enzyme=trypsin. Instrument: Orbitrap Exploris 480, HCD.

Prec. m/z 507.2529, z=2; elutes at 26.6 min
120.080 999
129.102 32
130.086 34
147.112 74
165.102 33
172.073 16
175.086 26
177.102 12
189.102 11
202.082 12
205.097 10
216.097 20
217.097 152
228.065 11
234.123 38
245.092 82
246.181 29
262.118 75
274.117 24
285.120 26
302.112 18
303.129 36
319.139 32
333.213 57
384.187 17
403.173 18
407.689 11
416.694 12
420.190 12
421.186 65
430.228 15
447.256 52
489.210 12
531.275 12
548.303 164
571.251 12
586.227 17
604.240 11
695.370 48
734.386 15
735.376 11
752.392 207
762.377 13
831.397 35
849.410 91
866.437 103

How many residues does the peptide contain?
9 residues in total.

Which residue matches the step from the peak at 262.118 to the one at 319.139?
Spacing 57.021 -> glycine (G), residue mass 57.021.

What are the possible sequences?
FNGFTNSVK [99%]

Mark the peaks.
120.08  imm. F
129.10  y1-H2O
130.09  y1-NH3
147.11  y1
172.07  internal NG
177.10  internal GF-CO
202.08  internal NS
205.10  internal GF
216.10  internal TN
234.12  a2
245.09  b2-NH3
246.18  y2
262.12  b2
285.12  internal TNS-H2O
302.11  b3-NH3
303.13  internal TNS
319.14  b3
333.21  y3
420.19  internal NGFT
430.23  y4-NH3
447.26  y4
531.28  y5-NH3
548.30  y5
695.37  y6
734.39  y7-H2O
752.39  y7
849.41  y8-NH3
866.44  y8